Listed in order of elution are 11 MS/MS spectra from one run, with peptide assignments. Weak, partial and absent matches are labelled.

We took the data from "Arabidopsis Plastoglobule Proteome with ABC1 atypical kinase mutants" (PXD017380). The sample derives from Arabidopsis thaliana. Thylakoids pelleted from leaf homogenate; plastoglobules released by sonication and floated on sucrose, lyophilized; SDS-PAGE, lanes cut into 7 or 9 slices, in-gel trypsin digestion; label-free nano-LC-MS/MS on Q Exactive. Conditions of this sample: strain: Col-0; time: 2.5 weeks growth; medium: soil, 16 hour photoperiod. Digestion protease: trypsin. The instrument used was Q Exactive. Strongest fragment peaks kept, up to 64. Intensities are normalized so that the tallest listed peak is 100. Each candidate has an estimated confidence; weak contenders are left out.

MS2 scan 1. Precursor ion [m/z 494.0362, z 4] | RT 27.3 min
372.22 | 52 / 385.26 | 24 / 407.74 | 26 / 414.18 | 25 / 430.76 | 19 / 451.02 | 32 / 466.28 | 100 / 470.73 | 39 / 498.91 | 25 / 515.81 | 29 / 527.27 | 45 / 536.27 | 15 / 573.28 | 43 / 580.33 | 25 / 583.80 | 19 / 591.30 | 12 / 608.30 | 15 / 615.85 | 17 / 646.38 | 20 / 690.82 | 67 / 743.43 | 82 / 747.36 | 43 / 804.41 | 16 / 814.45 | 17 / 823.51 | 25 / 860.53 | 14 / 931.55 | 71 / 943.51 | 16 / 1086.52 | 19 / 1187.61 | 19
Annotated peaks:
y5 646.38
y6 +P 743.43
y6^2 372.22
y7^2 +A 407.74
y8 +E 943.51
b8^2 430.76
b9 +A 931.55
b9^2 466.28
b10^2 +V 515.81
b11^2 +E 580.33
b12^2 +A 615.85
Assignment: ATHLRPIAAVEAPEKIEK (90%)
Modified residues: none
Elemental formula: C88H149N25O26
Precursor mass error: +2.6 ppm
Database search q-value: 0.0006

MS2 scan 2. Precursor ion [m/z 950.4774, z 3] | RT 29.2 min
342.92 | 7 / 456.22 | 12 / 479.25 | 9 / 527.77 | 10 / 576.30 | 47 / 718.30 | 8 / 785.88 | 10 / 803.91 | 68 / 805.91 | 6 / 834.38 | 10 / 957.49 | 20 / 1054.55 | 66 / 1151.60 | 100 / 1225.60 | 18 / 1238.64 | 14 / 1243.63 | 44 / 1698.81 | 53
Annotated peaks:
y9 957.49
y9^2 479.25
y10 +P 1054.55
y10^2 527.77
y11 +P 1151.60
y11^2 576.30
y12 +S 1238.64
y16^2 803.91
b11 1243.63
b16 1698.81
b8-H2O^2 456.22
b11-H2O 1225.60
Assignment: EKAEDIDKNISPPSSSPPPPSAEEVTK (60%)

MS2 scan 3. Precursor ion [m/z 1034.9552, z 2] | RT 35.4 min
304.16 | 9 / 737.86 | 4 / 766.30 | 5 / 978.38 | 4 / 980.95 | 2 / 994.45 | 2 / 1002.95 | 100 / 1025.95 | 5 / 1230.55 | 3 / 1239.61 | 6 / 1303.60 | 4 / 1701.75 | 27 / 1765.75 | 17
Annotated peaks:
y2 +ER 304.16
y6 766.30
y8 +PD 978.38
b11 1303.60
b15 1765.75
y10-NH3 1230.55
b11-CH4SO 1239.61
b15-CH4SO 1701.75
parent-CH4SO^2 1002.95
parent-H2O^2 1025.95
Assignment: [Gln->pyro-Glu]-QYETM[Oxidation]AVLRPDMSEDER (60%)

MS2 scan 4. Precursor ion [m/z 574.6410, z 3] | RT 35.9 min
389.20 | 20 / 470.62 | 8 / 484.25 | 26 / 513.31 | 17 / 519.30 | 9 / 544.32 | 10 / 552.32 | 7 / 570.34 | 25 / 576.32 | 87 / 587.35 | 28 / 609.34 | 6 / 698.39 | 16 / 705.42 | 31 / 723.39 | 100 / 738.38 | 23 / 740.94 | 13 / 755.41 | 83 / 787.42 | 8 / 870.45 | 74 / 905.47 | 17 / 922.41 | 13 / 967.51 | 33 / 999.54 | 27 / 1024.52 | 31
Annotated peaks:
y4 519.30
y5 +G 576.32
y6 +F 723.39
y7 +F 870.45
y8 +P 967.51
y8^2 484.25
y9 +G 1024.52
b5 513.31
b6 +G 570.34
b7 +Q 698.39
b8 +G 755.41
b10 +PF 999.54
b6-H2O 552.32
b8-NH3 738.38
Assignment: KLEAAGQGPFFGFQPK (90%)
Modified residues: none
Elemental formula: C82H120N20O21
Precursor mass error: +4.3 ppm
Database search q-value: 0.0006
From protein: Light-harvesting complex-like protein OHP2, chloroplastic (OHP2, Q9FEC1)
Organism: Arabidopsis thaliana

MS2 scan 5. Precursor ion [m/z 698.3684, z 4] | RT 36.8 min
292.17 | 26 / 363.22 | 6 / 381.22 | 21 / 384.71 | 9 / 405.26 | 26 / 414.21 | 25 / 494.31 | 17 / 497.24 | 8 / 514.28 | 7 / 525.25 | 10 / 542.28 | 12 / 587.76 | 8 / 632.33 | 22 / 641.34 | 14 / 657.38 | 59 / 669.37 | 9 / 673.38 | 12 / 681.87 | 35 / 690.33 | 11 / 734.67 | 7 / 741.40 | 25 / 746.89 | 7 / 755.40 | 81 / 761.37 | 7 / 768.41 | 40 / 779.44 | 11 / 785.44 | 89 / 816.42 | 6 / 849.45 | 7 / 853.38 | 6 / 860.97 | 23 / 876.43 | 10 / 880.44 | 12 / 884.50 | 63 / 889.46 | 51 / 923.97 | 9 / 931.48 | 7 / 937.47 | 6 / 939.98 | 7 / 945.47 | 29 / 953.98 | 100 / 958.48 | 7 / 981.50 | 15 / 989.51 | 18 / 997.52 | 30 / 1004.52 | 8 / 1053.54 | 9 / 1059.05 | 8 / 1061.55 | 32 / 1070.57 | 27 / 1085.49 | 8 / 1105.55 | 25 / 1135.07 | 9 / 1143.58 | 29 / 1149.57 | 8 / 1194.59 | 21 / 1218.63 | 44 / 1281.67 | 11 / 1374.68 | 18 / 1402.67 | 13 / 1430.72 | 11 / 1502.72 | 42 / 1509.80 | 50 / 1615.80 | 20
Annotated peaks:
y3 +HPK 381.22
y4 +L 494.31
y5 +Y 657.38
y6 +Q 785.44
y7 +V 884.50
y9 +GE 1070.57
y11 +PN 1281.67
y11^2 641.34
y15^2 923.97
y16^2 +F 997.52
y17^2 +Q 1061.55
b5 669.37
b9^2 632.33
b10^2 +V 681.87
b11 +F 1509.80
b11^2 755.40
b14^2 +PNG 889.46
b15^2 +E 953.98
y6-NH3 768.41
y6-NH3^2 384.71
y9-NH3 1053.54
b11-NH3^2 746.89
b14-H2O^2 880.44
b15-NH3^2 945.47
b17-NH3^2 1059.05
internal-QYLH 542.28
Assignment: YKITYQFYRVFPNGEVQYLHPK (99%)
Modified residues: none
Elemental formula: C135H192N32O33
Precursor mass error: +4.1 ppm
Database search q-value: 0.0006

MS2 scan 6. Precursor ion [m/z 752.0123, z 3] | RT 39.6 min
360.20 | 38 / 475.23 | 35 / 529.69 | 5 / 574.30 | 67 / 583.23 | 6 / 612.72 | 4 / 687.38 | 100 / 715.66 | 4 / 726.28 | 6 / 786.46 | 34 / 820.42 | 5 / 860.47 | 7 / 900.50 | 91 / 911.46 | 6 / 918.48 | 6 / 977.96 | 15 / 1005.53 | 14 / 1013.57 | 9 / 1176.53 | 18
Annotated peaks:
y4 475.23
y5 +V 574.30
y6 +L 687.38
y8 +RG 900.50
Assignment: [Acetyl]-MYPM[Oxidation]DSDYHRRGLVANDR (35%); else [Acetyl]-M[Oxidation]YPMDSDYHRRGLVANDR (25%)

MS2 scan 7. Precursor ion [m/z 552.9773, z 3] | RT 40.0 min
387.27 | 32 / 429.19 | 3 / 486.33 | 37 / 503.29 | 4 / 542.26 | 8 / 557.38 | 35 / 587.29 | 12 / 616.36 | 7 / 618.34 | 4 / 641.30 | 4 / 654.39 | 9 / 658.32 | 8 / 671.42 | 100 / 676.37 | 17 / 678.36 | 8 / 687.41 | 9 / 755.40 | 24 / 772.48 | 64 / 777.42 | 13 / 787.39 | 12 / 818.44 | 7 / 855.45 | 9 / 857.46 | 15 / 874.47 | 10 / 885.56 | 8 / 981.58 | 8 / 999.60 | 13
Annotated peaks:
y3 +LVR 387.27
y4 +V 486.33
y5 +A 557.38
y6 +N 671.42
y7 +T 772.48
y8 +L 885.56
y9 +N 999.60
b5 587.29
b6 +A 658.32
y6-NH3 654.39
y9-H2O 981.58
b6-NH3 641.30
Assignment: MVLNEANLTNAVLVR (99%)
Modified residues: none
Elemental formula: C71H125N21O22S
Precursor mass error: +4.3 ppm
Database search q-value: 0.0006

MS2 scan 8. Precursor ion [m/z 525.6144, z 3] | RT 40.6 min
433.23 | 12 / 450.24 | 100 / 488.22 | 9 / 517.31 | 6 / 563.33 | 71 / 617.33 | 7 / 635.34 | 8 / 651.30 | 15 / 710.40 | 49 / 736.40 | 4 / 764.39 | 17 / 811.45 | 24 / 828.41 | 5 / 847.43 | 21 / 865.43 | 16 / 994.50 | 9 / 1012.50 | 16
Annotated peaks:
y4 450.24
y5 +L 563.33
y6 +F 710.40
y7 +T 811.45
b5 651.30
b6 +L 764.39
b7 +T 865.43
b8 +F 1012.50
b7-H2O 847.43
b8-H2O 994.50
Assignment: TEKEYLTFLAGFR (90%)
Modified residues: none
Elemental formula: C74H111N17O21
Precursor mass error: +4.6 ppm
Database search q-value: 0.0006

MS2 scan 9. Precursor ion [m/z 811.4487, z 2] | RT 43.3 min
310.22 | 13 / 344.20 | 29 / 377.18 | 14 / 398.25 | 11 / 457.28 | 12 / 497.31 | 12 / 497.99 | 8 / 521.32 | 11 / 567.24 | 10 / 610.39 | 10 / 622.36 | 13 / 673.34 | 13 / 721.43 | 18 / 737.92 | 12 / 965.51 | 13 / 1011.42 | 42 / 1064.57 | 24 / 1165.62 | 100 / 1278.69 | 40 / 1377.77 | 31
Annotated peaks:
y4 521.32
y5 +T 622.36
y6 +V 721.43
y9 +DEV 1064.57
y10 +T 1165.62
y11 +I 1278.69
y12 +V 1377.77
y13^2 +P 737.92
b3 +FPV 344.20
b4 +I 457.28
b6 +TD 673.34
internal-PVI 310.22
Assignment: FPVITDEVVTFNIK (99%)
Modified residues: none
Elemental formula: C77H120N16O22
Precursor mass error: +4.0 ppm
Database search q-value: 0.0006

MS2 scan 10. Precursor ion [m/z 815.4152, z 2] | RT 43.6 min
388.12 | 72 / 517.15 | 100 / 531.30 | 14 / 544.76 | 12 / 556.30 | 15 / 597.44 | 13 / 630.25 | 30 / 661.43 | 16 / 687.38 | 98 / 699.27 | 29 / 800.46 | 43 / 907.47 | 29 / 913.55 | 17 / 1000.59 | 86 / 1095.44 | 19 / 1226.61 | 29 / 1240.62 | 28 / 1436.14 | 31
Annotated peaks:
y7 687.38
y8 +I 800.46
y9 +L 913.55
y10 +S 1000.59
b3 +[Gln->pyro-Glu]-QEM[Oxidation] 388.12
b5 +EL 630.25
b6-H2O 699.27
Assignment: [Gln->pyro-Glu]-QEM[Oxidation]ELSLIGLQNAGK (90%)
Modified residues: cyclisation to pyroglutamate on the N-terminus and oxidation on M3
Elemental formula: C69H116N18O25S
Precursor mass error: +4.8 ppm
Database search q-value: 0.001

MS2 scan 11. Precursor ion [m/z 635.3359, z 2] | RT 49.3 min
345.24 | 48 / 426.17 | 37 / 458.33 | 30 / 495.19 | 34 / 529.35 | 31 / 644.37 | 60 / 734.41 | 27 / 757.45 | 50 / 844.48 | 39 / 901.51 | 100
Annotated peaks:
y6 644.37
y7 +L 757.45
y8 +S 844.48
y9 +G 901.51
b4 426.17
b5-H2O 495.19
Assignment: [Gln->pyro-Glu]-QAWGSLDALIGR (90%)
Modified residues: cyclisation to pyroglutamate on the N-terminus
Elemental formula: C57H88N16O17
Precursor mass error: +4.7 ppm
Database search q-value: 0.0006